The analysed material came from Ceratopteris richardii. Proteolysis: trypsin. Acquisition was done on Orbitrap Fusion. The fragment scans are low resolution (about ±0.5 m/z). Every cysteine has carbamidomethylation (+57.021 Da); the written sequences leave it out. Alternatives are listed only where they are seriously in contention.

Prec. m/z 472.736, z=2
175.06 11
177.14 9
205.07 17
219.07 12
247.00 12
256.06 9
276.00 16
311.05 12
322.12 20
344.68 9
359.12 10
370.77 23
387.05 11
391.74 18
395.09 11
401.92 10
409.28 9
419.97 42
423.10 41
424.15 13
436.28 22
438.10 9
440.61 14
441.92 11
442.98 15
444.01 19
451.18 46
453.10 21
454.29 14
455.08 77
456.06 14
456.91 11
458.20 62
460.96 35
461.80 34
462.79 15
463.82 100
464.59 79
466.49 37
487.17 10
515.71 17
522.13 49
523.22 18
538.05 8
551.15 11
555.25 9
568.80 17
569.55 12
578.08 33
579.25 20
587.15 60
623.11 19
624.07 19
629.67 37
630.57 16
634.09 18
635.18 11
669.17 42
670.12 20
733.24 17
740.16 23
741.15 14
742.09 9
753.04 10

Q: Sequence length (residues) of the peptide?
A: Peptide length = 8 residues.

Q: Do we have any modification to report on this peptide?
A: Yes, the peptide bears oxidation on M7.

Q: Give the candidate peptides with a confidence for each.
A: GFAFVTM[Oxidation]R
Certainty: 0.99

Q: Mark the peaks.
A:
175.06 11 y1
177.14 9 ?
205.07 17 b2
219.07 12 ?
247.00 12 ?
256.06 9 ?
276.00 16 b3
311.05 12 ?
322.12 20 y2
344.68 9 ?
359.12 10 ?
370.77 23 ?
387.05 11 ?
391.74 18 ?
395.09 11 ?
401.92 10 ?
409.28 9 ?
419.97 42 ?
423.10 41 y3 or b4
424.15 13 ?
436.28 22 ?
438.10 9 ?
440.61 14 ?
441.92 11 ?
442.98 15 ?
444.01 19 ?
451.18 46 ?
453.10 21 ?
454.29 14 ?
455.08 77 ?
456.06 14 ?
456.91 11 ?
458.20 62 ?
460.96 35 ?
461.80 34 ?
462.79 15 ?
463.82 100 parent-H2O++
464.59 79 ?
466.49 37 ?
487.17 10 ?
515.71 17 ?
522.13 49 y4
523.22 18 y4 13C
538.05 8 ?
551.15 11 ?
555.25 9 ?
568.80 17 ?
569.55 12 ?
578.08 33 ?
579.25 20 ?
587.15 60 ?
623.11 19 b6
624.07 19 ?
629.67 37 ?
630.57 16 ?
634.09 18 ?
635.18 11 ?
669.17 42 y5
670.12 20 y5 13C
733.24 17 ?
740.16 23 y6
741.15 14 y6 13C
742.09 9 ?
753.04 10 ?

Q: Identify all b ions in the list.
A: b2, b3 and b6.